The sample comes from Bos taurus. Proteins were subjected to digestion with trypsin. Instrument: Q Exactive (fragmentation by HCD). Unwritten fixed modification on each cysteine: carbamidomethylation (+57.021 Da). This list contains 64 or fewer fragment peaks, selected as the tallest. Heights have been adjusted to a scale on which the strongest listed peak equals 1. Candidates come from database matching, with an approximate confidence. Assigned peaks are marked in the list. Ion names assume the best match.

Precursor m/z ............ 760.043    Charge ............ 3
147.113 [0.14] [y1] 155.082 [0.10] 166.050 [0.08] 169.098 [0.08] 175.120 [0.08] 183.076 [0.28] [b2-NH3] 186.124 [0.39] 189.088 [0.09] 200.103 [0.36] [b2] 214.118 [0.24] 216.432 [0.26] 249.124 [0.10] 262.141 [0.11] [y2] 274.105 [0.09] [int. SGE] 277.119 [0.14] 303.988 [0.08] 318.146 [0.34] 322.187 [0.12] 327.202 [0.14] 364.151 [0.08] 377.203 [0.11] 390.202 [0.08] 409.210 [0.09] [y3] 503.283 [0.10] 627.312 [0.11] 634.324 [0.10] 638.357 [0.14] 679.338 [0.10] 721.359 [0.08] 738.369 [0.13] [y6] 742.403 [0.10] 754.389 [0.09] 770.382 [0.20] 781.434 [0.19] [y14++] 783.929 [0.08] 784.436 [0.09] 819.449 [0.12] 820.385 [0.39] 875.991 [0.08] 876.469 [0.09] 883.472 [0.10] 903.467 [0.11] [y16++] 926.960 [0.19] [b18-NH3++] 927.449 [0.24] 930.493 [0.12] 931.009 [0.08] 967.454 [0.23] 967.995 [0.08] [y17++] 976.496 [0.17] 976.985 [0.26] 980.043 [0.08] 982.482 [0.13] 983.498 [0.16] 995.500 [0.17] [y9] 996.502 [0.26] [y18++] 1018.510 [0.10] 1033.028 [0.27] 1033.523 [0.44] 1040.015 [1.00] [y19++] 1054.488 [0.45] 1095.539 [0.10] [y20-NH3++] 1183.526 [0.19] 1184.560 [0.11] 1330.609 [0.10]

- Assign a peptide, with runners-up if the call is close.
  1. AQSGEEDLRSPISGLTVEFDK - very strong

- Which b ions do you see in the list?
  b2.

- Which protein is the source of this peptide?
  Ankyrin repeat and LEM domain-containing protein 2 (ANKLE2, E1BFD1), residues 726 to 746.